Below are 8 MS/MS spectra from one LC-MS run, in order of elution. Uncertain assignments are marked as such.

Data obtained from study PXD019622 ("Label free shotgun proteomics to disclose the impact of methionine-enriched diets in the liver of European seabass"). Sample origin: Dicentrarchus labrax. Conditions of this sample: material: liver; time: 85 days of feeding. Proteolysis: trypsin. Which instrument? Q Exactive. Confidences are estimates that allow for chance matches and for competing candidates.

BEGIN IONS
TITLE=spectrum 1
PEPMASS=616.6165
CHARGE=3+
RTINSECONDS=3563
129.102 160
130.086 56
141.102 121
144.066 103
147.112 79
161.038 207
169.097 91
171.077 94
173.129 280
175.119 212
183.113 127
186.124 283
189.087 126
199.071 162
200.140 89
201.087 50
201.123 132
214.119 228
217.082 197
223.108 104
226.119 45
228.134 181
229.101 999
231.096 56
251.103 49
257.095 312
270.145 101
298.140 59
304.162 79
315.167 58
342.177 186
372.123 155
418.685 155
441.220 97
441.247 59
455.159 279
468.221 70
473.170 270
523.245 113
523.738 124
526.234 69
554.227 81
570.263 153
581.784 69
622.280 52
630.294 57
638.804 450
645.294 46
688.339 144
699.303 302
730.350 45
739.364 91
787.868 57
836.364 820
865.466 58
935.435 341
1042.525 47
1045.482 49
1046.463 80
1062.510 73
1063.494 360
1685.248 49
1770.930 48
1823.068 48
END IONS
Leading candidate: C[+39.9949]IDTVNVQVHEEHER [75%] or anything else [25%]
Identified fragments: 229.101 a2, 836.364 y6, 638.804 y10^2, 1063.494 y8, 935.435 y7, 257.095 b2, 699.303 y5, 186.124 int. VN-CO, 173.129 int. TV-CO, 455.159 b4-H2O, 473.170 b4, 214.119 int. VN, 175.119 y1, 217.082 int. DT, 342.177 int. NVQ, 228.134 int. VQ, 199.071 int. DT-H2O, 372.123 b3, 418.685 y6^2, 570.263 y4, 688.339 y11^2, 201.123 int. TV, 183.113 int. TV-H2O, 189.087 int. DT-CO, 523.738 y8-NH3^2, 523.245 y8-H2O^2, 441.220 y3, 200.140 int. VQ-CO, 554.227 b5-H2O, 1046.463 y8-NH3, 304.162 y2, 468.221 y7^2, 581.784 y9^2, 441.247 int. VNVQ, 315.167 int. TVN, 787.868 y13-NH3^2, 630.294 y10-NH3^2, 1045.482 y8-H2O, 730.350 y12-NH3^2

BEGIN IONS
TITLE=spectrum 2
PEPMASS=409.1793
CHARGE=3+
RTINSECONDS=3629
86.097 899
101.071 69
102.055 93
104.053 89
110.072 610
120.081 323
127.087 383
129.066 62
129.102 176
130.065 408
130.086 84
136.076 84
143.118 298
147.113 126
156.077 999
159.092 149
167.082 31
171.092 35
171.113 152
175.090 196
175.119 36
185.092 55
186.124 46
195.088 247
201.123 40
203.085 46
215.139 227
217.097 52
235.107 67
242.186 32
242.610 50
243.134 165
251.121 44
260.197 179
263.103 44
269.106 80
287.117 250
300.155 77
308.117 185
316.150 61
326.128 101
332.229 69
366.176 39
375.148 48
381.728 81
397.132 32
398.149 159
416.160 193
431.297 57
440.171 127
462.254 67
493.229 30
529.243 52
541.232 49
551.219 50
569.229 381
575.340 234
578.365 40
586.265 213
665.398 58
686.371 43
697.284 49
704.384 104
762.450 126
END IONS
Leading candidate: HGMWGAGLEMH [99%]
Explained intensity: 62% | Termini: one end was not made by the enzyme
Identified fragments: 156.077 y1, 86.097 immonium L/I, 110.072 immonium H, 569.229 b5, 143.118 int. GL-CO, 287.117 y2, 195.088 b2, 215.139 int. LE-CO, 586.265 y5, 416.160 y3, 308.117 b3-H2O, 243.134 int. LE, 398.149 y3-H2O, 171.113 int. GL, 159.092 immonium W, 326.128 b3, 102.055 immonium E, 104.053 immonium M, 269.106 y2-H2O, 300.155 int. GLE, 101.071 int. GA-CO, 129.066 int. GA, 529.243 y4, 551.219 b5-H2O, 697.284 b7, 541.232 a5, 375.148 int. GMW

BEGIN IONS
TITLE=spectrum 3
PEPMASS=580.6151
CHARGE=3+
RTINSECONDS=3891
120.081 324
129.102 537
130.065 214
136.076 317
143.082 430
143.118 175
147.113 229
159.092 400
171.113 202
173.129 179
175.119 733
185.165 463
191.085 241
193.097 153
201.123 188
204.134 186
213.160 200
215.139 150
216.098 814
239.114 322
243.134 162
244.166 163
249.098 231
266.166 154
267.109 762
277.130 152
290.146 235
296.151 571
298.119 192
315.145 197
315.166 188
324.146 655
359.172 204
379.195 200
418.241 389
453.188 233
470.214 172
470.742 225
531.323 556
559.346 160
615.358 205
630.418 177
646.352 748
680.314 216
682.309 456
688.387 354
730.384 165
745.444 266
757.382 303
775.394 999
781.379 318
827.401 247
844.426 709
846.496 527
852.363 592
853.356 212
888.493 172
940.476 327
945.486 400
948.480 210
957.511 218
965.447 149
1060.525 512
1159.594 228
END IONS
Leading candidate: HEWQVN[+0.9840]GLEDLKDR [99%]
Explained intensity: 43% | Taxon: Dicentrarchus labrax
Identified fragments: 775.394 y6, 267.109 b2, 646.352 y5, 175.119 y1, 852.363 b7, 531.323 y4, 1060.525 y9, 159.092 immonium W, 418.241 y3, 239.114 a2, 757.382 y6-H2O, 290.146 y2, 453.188 b3, 249.098 b2-H2O, 1159.594 y10, 680.314 b5, 171.113 int. GL, 379.195 y6-H2O^2, 315.145 int. WQ, 315.166 y5-NH3^2, 143.118 int. GL-CO, 243.134 int. LE, 266.166 y4^2, 215.139 int. LE-CO, 965.447 b8

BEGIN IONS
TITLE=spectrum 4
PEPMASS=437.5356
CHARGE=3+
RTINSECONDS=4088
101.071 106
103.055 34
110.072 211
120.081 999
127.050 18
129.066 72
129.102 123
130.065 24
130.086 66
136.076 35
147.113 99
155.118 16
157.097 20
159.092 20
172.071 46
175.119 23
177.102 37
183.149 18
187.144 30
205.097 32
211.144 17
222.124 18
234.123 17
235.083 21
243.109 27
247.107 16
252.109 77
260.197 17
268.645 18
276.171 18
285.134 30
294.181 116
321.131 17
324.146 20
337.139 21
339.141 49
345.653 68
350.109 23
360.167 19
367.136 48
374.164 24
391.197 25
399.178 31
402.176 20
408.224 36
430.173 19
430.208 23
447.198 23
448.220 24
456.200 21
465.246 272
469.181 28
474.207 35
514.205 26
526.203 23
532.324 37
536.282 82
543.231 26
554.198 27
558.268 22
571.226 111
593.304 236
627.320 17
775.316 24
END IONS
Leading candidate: NN[+0.9840]HFGFGAGNFK [50%] or N[+0.9840]NHFGFGAGNFK [45%]
Same sequence; the site is what is uncertain.
Taxon: Dicentrarchus labrax
Identified fragments for the leading candidate: 120.081 immonium F, 465.246 y4, 593.304 y6, 110.072 immonium H, 129.102 y1-H2O, 294.181 y2, 571.226 b5, 101.071 int. GA-CO, 147.113 y1, 536.282 y5, 129.066 int. GA, 130.086 y1-NH3, 339.141 a3, 367.136 b3, 172.071 int. GN, 177.102 int. FG-CO, 408.224 y3, 205.097 int. FG, 285.134 int. HF, 554.198 b5-NH3, 243.109 int. AGN, 543.231 a5, 514.205 b4, 391.197 y3-NH3, 448.220 y4-NH3, 775.316 b7, 350.109 b3-NH3, 276.171 y2-H2O, 268.645 y5^2

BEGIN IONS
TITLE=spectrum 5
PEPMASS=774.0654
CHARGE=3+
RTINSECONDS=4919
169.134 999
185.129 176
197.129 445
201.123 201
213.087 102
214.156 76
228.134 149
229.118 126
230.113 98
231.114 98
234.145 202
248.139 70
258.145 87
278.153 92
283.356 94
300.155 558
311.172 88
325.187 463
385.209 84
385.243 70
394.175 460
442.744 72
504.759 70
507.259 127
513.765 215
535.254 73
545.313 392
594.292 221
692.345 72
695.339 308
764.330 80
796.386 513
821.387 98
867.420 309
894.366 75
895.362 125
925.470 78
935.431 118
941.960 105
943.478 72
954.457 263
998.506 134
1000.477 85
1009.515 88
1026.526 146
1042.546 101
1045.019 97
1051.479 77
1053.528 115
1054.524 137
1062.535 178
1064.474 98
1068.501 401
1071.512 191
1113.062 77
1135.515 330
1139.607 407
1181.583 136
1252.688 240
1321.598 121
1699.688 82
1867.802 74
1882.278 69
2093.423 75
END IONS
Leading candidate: PVQLSDRETLLNSATTSLC[+57.0215]SK [99%]
Explained intensity: 60% | Taxon: Dicentrarchus labrax
Identified fragments: 169.134 a2, 796.386 y7, 325.187 b3, 394.175 y3, 197.129 b2, 1139.607 b10, 1068.501 y10, 867.420 y8, 695.339 y6, 954.457 y9, 1252.688 b11, 594.292 y5, 513.765 b9^2, 234.145 y2, 201.123 int. LS, 1062.535 y19^2, 228.134 int. VQ, 1026.526 b9, 1181.583 y11, 998.506 y18^2, 507.259 y4, 1053.528 y19-H2O^2, 941.960 y17^2, 925.470 b8, 1051.479 y10-NH3, 504.759 b9-H2O^2

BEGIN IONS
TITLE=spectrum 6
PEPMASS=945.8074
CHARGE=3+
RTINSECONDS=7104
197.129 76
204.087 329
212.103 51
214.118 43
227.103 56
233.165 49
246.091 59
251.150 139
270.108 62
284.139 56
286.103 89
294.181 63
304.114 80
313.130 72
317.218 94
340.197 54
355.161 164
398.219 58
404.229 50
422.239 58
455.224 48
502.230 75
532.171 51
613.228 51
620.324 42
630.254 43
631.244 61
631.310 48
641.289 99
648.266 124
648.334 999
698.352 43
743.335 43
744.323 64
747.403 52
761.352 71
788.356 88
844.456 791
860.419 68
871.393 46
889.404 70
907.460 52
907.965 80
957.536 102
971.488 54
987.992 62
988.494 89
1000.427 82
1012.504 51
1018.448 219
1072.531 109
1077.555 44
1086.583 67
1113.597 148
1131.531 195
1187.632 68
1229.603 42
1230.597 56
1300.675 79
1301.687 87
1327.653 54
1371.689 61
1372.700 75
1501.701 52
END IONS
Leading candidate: SSEMNVLVPNKDGEFTEIPVPEQFK via the M+1 peak [98%]
Explained intensity: 59% | Taxon: Dicentrarchus labrax
Identified fragments: 648.334 y5, 844.456 y7, 355.161 int. PEQ, 648.266 b6, 957.536 y8, 641.289 int. PNKDGE, 286.103 b3-H2O, 988.494 y17^2 13C, 304.114 b3, 197.129 int. VP, 502.230 int. PEQF, 761.352 b7, 1187.632 y10, 860.419 b8, 1086.583 y9, 744.323 b7-NH3, 294.181 y2, 987.992 y17^2, 631.244 b6-NH3, 246.091 int. MN, 422.239 y3, 227.103 int. PE, 340.197 int. PNK, 747.403 y6, 532.171 b5-NH3, 212.103 int. PN, 404.229 y3-H2O, 455.224 int. PNKD, 631.310 y5-NH3, 698.352 int. PVPEQF, 214.118 int. NV, 743.335 b7-H2O, 630.254 b6-H2O

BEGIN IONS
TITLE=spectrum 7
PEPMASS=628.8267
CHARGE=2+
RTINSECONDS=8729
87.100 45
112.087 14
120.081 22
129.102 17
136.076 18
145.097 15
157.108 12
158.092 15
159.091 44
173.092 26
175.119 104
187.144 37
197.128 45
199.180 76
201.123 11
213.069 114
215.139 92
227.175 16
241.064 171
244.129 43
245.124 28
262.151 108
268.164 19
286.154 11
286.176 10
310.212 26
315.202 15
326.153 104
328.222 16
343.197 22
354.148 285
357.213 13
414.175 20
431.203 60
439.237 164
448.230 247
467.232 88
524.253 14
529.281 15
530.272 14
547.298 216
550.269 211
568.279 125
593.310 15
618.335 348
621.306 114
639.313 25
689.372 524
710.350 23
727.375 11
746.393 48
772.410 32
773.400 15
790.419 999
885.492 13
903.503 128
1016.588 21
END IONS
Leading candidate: C[+39.9949]PIITAAVWSR [75%] or anything else [25%]
Identified fragments: 790.419 y7, 689.372 y6, 618.335 y5, 354.148 b3, 448.230 y3, 547.298 y4, 550.269 b5-H2O, 241.064 b2, 439.237 a4, 903.503 y8, 568.279 b5, 213.069 a2, 621.306 b6-H2O, 262.151 y2, 326.153 a3, 175.119 y1, 215.139 int. IT, 467.232 b4, 199.180 int. II-CO, 431.203 y3-NH3, 197.128 int. IT-H2O, 159.091 immonium W, 244.129 int. TAA, 187.144 int. IT-CO, 772.410 y7-H2O, 245.124 y2-NH3, 310.212 int. IIT-H2O, 173.092 int. TA, 639.313 b6, 710.350 b7, 343.197 int. TAAV, 1016.588 y9, 268.164 int. ITA-H2O, 227.175 int. II, 328.222 int. IIT, 145.097 int. TA-CO, 773.400 y7-NH3, 158.092 y1-NH3, 530.272 y4-NH3, 112.087 immonium R-NH3, 357.213 int. ITAA, 885.492 y8-H2O, 157.108 y1-H2O, 286.154 int. VW, 286.176 int. ITA

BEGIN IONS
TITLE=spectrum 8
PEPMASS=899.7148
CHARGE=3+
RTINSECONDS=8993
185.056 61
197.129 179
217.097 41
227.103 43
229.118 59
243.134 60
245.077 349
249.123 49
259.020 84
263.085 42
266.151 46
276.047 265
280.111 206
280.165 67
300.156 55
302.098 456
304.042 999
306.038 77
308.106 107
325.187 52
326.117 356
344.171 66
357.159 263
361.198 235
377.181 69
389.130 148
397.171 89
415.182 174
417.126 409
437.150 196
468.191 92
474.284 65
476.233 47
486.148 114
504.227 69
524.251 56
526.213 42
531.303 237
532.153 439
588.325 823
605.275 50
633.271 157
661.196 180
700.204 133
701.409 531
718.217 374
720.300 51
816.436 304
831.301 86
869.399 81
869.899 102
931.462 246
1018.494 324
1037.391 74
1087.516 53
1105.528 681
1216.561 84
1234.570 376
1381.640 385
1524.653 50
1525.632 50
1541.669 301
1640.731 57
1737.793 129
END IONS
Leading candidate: C[+39.9949]C[+57.0215]LDEGLEPVC[+57.0215]FESSDDIGGLWR [90%]
Explained intensity: 87%
Identified fragments: 304.042 b2, 588.325 y5, 1105.528 y10, 701.409 y6, 302.098 int. DEG, 532.153 b4, 417.126 b3, 1381.640 y12, 1234.570 y11, 718.217 b6, 245.077 int. DE, 1018.494 y9, 816.436 y7, 1541.669 y13, 276.047 a2, 357.159 int. PVC[+57.0215], 931.462 y8, 531.303 y4, 361.198 y2, 280.111 int. C[+57.0215]F-CO, 437.150 int. C[+57.0215]FE, 661.196 b5, 197.129 int. PV, 415.182 int. LDEG, 633.271 int. PVC[+57.0215]FE, 389.130 a3, 700.204 b6-H2O, 1737.793 y15, 308.106 int. C[+57.0215]F, 869.899 y15^2 13C, 831.301 b7, 1216.561 y11-H2O, 869.399 y15^2, 504.227 int. PVC[+57.0215]F, 344.171 y2-NH3, 474.284 y3, 243.134 int. LE, 229.118 int. LD, 1640.731 y14, 300.156 int. EGL, 1087.516 y10-H2O, 720.300 int. PVC[+57.0215]FES, 1524.653 y13-NH3, 227.103 int. EP